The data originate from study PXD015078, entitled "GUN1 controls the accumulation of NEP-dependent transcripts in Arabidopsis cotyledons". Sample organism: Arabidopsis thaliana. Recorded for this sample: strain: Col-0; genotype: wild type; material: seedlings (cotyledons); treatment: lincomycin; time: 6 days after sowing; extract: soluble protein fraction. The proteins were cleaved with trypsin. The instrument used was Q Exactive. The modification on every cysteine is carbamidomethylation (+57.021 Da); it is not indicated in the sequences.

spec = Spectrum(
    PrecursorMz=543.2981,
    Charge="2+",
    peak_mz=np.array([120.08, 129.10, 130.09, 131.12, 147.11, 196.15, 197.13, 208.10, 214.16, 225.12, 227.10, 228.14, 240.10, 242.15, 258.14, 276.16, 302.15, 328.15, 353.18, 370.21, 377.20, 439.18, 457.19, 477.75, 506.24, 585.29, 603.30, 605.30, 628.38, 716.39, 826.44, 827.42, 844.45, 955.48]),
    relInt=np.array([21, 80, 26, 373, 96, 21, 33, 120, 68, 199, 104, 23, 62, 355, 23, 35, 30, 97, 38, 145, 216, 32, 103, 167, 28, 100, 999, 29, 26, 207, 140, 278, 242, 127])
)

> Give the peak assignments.
y5 603.30 | b2 242.15 | y7-NH3 827.42 | y7 844.45 | y3 377.20 | y6 716.39 | b2-NH3 225.12 | y8-H2O(2+) 477.75 | b3 370.21 | y7-H2O 826.44 | y8-NH3 955.48 | internal PE 227.10 | internal PETE 457.19 | y5-H2O 585.29 | internal PET 328.15 | y1 147.11 | y1-H2O 129.10 | a2 214.16 | b3-NH3 353.18 | y2 276.16 | y5(2+) 302.15 | y4 506.24 | y1-NH3 130.09 | y2-H2O 258.14

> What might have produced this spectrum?
#1 LQQLPETEK [very strong, 99%]

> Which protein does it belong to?
Ribose-phosphate pyrophosphokinase 4 (PRS4, Q680A5), residues 187 to 195 (other genes whose proteins hold it: 2).

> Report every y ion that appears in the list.
y1, y2, y3, y4, y5, y6 and y7.